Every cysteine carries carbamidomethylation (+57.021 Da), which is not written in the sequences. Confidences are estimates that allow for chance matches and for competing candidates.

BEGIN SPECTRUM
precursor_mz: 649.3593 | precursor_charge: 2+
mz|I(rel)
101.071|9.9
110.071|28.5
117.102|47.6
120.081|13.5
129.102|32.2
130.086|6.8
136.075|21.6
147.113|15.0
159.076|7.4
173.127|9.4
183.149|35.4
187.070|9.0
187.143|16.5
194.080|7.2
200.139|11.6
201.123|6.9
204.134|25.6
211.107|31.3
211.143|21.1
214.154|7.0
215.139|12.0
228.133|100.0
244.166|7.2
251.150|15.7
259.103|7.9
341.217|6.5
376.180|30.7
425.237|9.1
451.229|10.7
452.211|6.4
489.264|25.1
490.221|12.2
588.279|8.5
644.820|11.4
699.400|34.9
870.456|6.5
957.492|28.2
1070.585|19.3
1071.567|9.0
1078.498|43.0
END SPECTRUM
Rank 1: VQLSGNPIIGDGK, secure, 99%
PTMs: none
Elemental formula: C56H96N16O19
Theoretical neutral mass: 1296.7038 Da
Precursor mass error: +0.2 ppm
Backbone bonds with an ion: 8 of 12
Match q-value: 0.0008
Source protein: 1,3-beta-glucan synthase (DASC09_014040, A0AAV5QI67)
Peak annotations: 101.07 [immonium Q]; 129.10 [y(1)-18]; 130.09 [y(1)-17]; 147.11 [y(1)]; 173.13 [internal LS-28]; 183.15 [internal PI-28]; 200.14 [a(2)]; 201.12 [internal LS]; 204.13 [y(2)]; 211.11 [b(2)-17]; 211.14 [internal PI]; 228.13 [b(2)]; 259.10 [internal SGN]; 341.22 [b(3)]; 376.18 [y(4)]; 489.26 [y(5)]; 699.40 [y(7)]; 870.46 [y(9)]; 957.49 [y(10)]; 1070.59 [y(11)]

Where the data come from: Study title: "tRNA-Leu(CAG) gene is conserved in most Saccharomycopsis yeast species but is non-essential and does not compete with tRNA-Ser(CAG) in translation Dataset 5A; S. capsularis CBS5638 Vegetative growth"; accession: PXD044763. Organism of origin: Saccharomycopsis capsularis. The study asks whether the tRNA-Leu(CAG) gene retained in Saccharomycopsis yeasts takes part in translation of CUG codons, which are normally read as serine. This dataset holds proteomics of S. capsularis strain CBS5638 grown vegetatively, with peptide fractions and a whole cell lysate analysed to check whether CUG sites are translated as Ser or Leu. Proteolytic enzyme: trypsin. Measured on Q Exactive. Charge deconvolution was applied to those fragments whose charge was readable.